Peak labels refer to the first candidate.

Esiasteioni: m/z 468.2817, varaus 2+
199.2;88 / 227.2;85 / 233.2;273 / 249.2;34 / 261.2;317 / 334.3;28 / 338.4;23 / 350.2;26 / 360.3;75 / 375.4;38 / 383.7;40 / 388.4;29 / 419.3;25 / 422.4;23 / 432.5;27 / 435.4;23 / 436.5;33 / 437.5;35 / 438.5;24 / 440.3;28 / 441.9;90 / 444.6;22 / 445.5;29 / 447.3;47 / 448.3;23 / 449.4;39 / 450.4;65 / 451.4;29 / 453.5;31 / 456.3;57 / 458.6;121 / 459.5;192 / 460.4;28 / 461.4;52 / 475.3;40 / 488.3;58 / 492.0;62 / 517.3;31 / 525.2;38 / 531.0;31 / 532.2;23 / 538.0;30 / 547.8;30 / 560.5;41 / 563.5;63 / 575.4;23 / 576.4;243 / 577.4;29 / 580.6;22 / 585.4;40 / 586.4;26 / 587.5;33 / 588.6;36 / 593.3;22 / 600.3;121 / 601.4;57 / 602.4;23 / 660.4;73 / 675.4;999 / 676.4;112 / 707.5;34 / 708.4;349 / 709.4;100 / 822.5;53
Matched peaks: 388.4 = y4, 475.3 = y5 +S, 576.4 = y6 +T, 675.4 = y7 +V, 822.5 = y8 +F, 261.2 = b2 +LF, 360.3 = b3 +V, 461.4 = b4 +T, 676.4 = b7 +SAG, 233.2 = a2, 459.5 = precursor-H2O(2+), 577.4 = y6 isotope
Ranking:
#1 LFVTSAGLK | very high, 99%
Molecular formula: C44H74N10O12 | Monoisotopic mass: 934.5488 Da | Precursor mass error: +0.1 ppm | Intensity explained: 49% | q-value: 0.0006 | Precursor neutral mass: 934.549 Da | Order taken from the database: A6-G7, L8-K9

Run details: The specimen is from Magallana gigas. Recorded for this sample: material: gill mitochondria; extract: phosphoprotein-enriched mitochondrial proteins. The digest was prepared with trypsin. MS2 resolution: low (0.5 m/z tolerance).